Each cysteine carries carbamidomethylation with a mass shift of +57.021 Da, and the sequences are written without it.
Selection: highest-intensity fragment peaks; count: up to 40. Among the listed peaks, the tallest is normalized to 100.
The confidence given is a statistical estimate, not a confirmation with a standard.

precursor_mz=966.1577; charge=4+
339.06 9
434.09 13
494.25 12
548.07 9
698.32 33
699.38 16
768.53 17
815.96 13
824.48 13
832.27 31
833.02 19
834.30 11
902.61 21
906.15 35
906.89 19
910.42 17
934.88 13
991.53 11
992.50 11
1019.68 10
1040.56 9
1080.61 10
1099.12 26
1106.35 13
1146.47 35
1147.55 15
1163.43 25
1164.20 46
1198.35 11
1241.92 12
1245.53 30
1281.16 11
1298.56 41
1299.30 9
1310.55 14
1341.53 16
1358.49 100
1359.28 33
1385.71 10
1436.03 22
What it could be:
* LRQNADQCCPEYECVCDPVSCDLPPVPHCER with an M+1 precursor: 50%
* LRQN[Deamidated]ADQCCPEYECVCDPVSCDLPPVPHCER: 20%
* LRQ[Deamidated]NADQCCPEYECVCDPVSCDLPPVPHCER: 10%
Measured neutral mass: 3860.602 Da (M+1 peak)
Matched peaks (first sequence): 991.53 (y8), 1099.12 (y18^2), 1163.43 (y19^2), 1358.49 (y22^2), 906.15 (y22^3), 1146.47 (b9), 768.53 (b12^2), 833.02 (b13^2), 1241.92 (b20^2), 1436.03 (b23^2), 698.32 (y5 or b6), 1147.55 (b9 13C)

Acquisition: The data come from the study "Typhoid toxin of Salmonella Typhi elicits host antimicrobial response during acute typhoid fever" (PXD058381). The sample derives from Homo sapiens. Conditions of this sample: material: blood plasma, immunodepleted of 14 abundant proteins. Digested with trypsin. The spectra come from LTQ Orbitrap Elite, and fragmentation was by CID. Fragment masses are of low resolution, good to about 0.5 m/z.